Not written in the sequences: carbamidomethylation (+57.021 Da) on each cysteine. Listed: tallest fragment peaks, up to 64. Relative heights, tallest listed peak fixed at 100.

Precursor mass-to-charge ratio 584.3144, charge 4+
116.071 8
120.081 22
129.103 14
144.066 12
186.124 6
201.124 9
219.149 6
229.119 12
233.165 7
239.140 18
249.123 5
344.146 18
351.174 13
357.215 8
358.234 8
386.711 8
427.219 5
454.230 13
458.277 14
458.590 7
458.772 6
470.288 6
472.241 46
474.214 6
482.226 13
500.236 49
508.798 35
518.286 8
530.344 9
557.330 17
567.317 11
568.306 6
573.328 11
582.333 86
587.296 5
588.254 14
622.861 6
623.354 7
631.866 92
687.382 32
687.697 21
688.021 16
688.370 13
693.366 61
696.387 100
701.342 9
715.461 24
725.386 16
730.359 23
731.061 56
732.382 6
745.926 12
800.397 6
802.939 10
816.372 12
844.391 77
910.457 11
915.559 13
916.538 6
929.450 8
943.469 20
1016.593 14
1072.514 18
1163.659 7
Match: (+42.01)-TIGRMENVEVFTAEGKGRGLK
Estimated confidence: 99%
Modifications: acetylation on the N-terminus
Precursor error: +5.3 ppm
Intensity explained: 66%
From protein: Histone-lysine N-methyltransferase SMYD1 (SMYD1, Q8NB12)
Position in protein: 2-22
Measured neutral mass: 2333.228 Da
Assignments:
116.071 → a1
120.081 → imm(F)
129.103 → y1-H2O
144.066 → b1
186.124 → internal GK
201.124 → internal VE-CO
229.119 → internal VE
239.140 → b2-H2O
249.123 → internal FT
358.234 → y7(2+)
458.277 → y9(2+)
472.241 → b8(2+)
474.214 → internal GRME
508.798 → y10(2+)
530.344 → y5
573.328 → y11-H2O(2+)
582.333 → y11(2+)
622.861 → y12-H2O(2+)
623.354 → y12-NH3(2+)
631.866 → y12(2+)
687.382 → y13-H2O(2+)
693.366 → y19(3+)
696.387 → y13(2+)
701.342 → b12-H2O(2+)
715.461 → y7
730.359 → b6
731.061 → y20(3+)
745.926 → y14(2+)
802.939 → y15(2+)
943.469 → b8
1016.593 → y10
1072.514 → b9
1163.659 → y11

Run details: Organism of origin: Homo sapiens. Proteolysis was carried out with trypsin. Which fragmentation method? HCD.